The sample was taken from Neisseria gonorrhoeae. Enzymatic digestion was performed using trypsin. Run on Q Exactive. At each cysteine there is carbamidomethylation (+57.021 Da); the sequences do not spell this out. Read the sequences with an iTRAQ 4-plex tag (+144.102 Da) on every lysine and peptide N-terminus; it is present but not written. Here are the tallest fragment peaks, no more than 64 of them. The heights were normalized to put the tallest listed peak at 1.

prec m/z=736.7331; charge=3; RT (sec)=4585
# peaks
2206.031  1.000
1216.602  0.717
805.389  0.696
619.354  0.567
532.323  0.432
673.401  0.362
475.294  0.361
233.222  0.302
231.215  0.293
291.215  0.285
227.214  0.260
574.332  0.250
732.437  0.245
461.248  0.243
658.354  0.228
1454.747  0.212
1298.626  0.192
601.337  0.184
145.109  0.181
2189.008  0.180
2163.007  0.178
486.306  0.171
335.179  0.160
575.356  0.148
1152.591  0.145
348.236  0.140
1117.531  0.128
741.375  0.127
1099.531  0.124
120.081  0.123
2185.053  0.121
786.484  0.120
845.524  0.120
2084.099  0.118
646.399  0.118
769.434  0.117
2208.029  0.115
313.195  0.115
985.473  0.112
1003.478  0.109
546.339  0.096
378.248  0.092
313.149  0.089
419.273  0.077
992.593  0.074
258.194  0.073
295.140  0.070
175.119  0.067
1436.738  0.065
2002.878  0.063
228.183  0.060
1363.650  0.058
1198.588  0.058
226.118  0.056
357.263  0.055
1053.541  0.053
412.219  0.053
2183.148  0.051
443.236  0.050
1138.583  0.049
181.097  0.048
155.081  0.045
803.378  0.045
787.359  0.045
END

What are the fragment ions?
y1 291.215, y2 378.248, y3 475.294, y4 532.323, y5 619.354, y6 732.437, y7 845.524, y8 992.593, y9++ 546.339, b1 258.194, b2 357.263, b3 486.306, b4 601.337, b5 658.354, b6 805.389, b8 1003.478, b9 1117.531, b10 1216.602, b8-H2O 985.473, b9-CH4SO 1053.541, b9-H2O 1099.531, b10-H2O 1198.588, int GP 155.081, int PTN-H2O 295.140, int PTN 313.149, int PTNV 412.219, Imm-F 120.081, whole tag 145.109

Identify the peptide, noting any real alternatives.
LVEN[Deamidated]GM[Oxidation]PTNVFLISGPSK [near certain, 99%]

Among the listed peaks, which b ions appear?
b1, b2, b3, b4, b5, b6, b8, b9 and b10.

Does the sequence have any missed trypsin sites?
None were missed.

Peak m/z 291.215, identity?
The identity of the m/z 291.215 peak is y1: the last residue (K), charge 1+.